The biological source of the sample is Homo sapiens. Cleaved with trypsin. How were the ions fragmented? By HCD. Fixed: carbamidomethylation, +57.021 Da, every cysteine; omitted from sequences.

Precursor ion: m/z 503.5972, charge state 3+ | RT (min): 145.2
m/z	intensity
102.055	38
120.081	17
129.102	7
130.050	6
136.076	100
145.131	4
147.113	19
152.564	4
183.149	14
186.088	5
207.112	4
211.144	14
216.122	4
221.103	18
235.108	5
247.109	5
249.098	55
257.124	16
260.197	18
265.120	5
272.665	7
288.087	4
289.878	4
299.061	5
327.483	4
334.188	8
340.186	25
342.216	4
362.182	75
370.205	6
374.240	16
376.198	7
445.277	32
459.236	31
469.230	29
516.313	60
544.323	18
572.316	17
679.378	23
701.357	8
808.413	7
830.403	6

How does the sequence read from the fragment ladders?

Since the precursor at m/z 503.5972 has charge 3+, its neutral mass is 1507.770 Da.

In the y series, reading runs from the C-terminus and begins at water plus a proton (19.018):
y1 147.113: +128.095 = K
y2 260.197: +113.084 = L/I
y3 374.240: +114.043 = N
y4 445.277: +71.037 = A
y5 516.313: +71.036 = A
y6 679.378: +163.065 = Y
y7 808.413: +129.035 = E
Interval from the last y ion to the full peptide (MH+): 700.36 = an open gap

b ions, from the N-terminus, starting at a proton (1.007):
b2 249.098: +248.091 = a gap that could be M(+15.99) + T
b3 362.182: +113.084 = L/I
b4 459.236: +97.054 = P
b5 572.316: +113.080 = L/I
b6 701.357: +129.041 = E
b7 830.403: +129.046 = E

That gives [248.091 Da]LPLEEYAANLK; these steps do not settle the rest. L is written for L/I.

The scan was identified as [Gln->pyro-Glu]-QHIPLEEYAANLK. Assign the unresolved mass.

Gap 248.091 -> [Gln->pyro-Glu]-QH (248.091)
The whole peptide comes to 1507.767 Da, against 1507.770 measured.

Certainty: confident, 99%
Fragment ions: Imm-Y = 136.076, b_3 = 362.182, y_5 = 516.313, b_2 = 249.098, Imm-E = 102.055, y_4 = 445.277, b_4 = 459.236, y_8^2+ = 469.230, PLE internal = 340.186, y_6 = 679.378, y_1 = 147.113, a_5 = 544.323, y_2 = 260.197, a_2 = 221.103, b_5 = 572.316, AAN internal = 257.124, y_3 = 374.240, IP-CO internal = 183.149, IP internal = 211.144, a_3 = 334.188, b_6 = 701.357, y_1-H2O = 129.102, y_7 = 808.413, b_7 = 830.403, AANL internal = 370.205, YA internal = 235.108, AN internal = 186.088, YA-CO internal = 207.112